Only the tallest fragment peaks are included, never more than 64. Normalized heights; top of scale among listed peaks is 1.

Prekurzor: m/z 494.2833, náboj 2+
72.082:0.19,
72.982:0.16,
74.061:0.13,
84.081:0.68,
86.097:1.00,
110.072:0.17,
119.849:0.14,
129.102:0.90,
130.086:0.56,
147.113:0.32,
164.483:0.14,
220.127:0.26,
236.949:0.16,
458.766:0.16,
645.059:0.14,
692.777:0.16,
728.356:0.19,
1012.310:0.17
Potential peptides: no reliable match
Observed mass: 986.552 Da

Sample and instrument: Biological source: Borreliella burgdorferi. Conditions of this sample: strain: B31-5A4; method: Q Exactive.